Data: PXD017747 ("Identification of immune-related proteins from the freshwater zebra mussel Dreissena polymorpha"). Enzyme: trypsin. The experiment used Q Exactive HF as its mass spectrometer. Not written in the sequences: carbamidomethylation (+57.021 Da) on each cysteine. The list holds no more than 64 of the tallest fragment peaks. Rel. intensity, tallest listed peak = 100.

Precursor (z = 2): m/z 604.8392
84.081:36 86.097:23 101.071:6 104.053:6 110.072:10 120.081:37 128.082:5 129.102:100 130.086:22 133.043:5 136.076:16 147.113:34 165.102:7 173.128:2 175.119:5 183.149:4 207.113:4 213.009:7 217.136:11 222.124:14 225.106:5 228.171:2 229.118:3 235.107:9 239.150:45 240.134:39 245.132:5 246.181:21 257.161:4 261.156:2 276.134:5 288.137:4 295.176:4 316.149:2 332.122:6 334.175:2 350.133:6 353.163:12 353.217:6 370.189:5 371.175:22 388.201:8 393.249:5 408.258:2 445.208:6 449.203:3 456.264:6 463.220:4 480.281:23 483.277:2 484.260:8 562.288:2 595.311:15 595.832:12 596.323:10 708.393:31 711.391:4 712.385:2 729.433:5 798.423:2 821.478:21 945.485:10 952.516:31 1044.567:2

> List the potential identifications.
{"QKMILDSFVK": "almost certain"}

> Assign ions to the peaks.
ion	m/z
y1-H2O+	129.102
b2-H2O+	239.150
b2-NH3+	240.134
F immonium	120.081
K-NH3 immonium	84.081
y1+	147.113
y6+	708.393
y8+	952.516
y4+	480.281
L/I immonium	86.097
y1-NH3+	130.086
b3-NH3+	371.175
y2+	246.181
y7+	821.478
y5+	595.311
precursor-H2O++	595.832
MI-CO internal	217.136
b8-H2O+	945.485
precursor-NH3++	596.323
SF internal	235.107
b3+	388.201
b4-NH3+	484.260
DSF internal	350.133
DSF-H2O internal	332.122
a1+	101.071
M immonium	104.053
MI internal	245.132
b3-H2O+	370.189
y3+	393.249
b2+	257.161
b6-H2O+	711.391
SF-CO internal	207.113
LDSF internal	463.220
LD internal	229.118
DSFV internal	449.203
b7-H2O+	798.423
y2-H2O+	228.171
b4-H2O+	483.277
SFV internal	334.175
LDS internal	316.149

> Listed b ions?
b2 and b3.

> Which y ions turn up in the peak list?
y1, y2, y3, y4, y5, y6, y7 and y8.

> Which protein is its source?
Alpha-2-macroglobulin (DPMN_107739, A0A9D4K7I7), residues 1687 to 1696.